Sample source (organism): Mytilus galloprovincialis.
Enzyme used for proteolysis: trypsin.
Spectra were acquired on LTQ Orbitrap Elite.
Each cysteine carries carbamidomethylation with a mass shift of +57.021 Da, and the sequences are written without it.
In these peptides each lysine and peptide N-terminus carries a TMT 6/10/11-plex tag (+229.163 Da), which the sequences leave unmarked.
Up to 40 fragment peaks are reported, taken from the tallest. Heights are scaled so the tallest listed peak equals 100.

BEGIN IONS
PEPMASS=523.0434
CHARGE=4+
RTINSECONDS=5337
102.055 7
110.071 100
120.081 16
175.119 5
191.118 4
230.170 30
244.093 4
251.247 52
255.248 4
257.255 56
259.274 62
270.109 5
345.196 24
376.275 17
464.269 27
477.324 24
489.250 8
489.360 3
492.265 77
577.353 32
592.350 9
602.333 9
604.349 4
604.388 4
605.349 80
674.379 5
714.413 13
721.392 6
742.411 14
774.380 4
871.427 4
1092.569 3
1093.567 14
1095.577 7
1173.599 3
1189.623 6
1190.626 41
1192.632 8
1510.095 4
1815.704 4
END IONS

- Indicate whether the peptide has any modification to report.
  No, nothing to report.

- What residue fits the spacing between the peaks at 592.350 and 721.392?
  A gap of 129.042 fits glutamate (E), residue mass 129.043.

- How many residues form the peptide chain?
  Number of residues: 12.

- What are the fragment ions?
  376.275 [y1], 477.324 [y2], 592.350 [y3], 721.392 [y4], 674.379 [y8++], 345.196 [b1], 492.265 [b2], 605.349 [b3], 742.411 [b4], 464.269 [a2], 577.353 [a3], 714.413 [a4], 270.109 [PGD internal], 602.333 [DKE internal], 102.055 [Imm-E], 110.071 [Imm-H], 120.081 [Imm-F], 230.170 [whole tag]

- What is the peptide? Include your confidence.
  - DFLHPGDKEDTK - 99%

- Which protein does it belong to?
  Solute carrier family 66 member 2 (MGAL_10B059205, A0A8B6E042), residues 269 to 280.

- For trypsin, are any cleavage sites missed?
  n = 1; after K8.

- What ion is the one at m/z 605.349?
  For m/z 605.349, the assignment is b3: the first 3 residues (DFL), charge 1+.

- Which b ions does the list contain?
  b1, b2, b3 and b4.